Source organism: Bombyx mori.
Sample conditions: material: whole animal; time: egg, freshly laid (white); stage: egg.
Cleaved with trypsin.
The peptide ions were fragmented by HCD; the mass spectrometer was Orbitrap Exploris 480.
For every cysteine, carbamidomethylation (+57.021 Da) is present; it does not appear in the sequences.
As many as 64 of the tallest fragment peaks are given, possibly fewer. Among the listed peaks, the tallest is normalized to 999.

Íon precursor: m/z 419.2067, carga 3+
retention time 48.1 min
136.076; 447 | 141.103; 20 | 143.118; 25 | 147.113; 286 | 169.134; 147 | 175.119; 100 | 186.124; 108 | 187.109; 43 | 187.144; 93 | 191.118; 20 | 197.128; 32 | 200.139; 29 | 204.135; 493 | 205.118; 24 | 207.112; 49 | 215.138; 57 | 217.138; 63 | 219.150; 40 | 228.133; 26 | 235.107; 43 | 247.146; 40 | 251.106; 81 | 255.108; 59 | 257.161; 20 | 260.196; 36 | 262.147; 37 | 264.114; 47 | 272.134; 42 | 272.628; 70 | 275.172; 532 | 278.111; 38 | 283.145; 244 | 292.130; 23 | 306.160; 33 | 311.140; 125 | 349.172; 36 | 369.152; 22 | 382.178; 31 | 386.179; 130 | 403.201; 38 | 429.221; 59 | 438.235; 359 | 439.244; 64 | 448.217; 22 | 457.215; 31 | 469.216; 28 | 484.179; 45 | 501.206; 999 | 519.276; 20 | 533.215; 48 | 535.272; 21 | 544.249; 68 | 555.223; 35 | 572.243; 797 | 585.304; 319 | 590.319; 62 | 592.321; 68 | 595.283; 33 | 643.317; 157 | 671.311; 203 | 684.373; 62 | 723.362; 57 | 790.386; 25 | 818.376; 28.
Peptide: DRNDAVFYAGK (very strong)
Elemental formula: C55H82N16O18
Monoisotopic mass: 1254.5993 Da
Explained intensity: 81%
Cleavages seen: 9 of 10
Precursor neutral mass: 1254.598 Da
Residues whose order the peaks leave open: D1-R2
Ion assignments:
  147.113 y1
  204.135 y2
  275.172 y3
  438.235 y4
  585.304 y5
  684.373 y6
  272.134 b2
  386.179 b3
  501.206 b4
  251.106 b4++
  572.243 b5
  671.311 b6
  818.376 b7
  186.124 y2-H2O
  187.109 y2-NH3
  257.161 y3-H2O
  255.108 b2-NH3
  369.152 b3-NH3
  484.179 b4-NH3
  278.111 b5-NH3++
  544.249 a5
  643.317 a6
  790.386 a7
  207.112 int(YA-CO)
  219.150 int(VF-CO)
  235.107 int(YA)
  247.146 int(VF)
  283.145 int(FY-CO)
  292.130 int(YAG)
  311.140 int(FY)
  382.178 int(FYA)
  457.215 int(RNDA)
  136.076 imm Y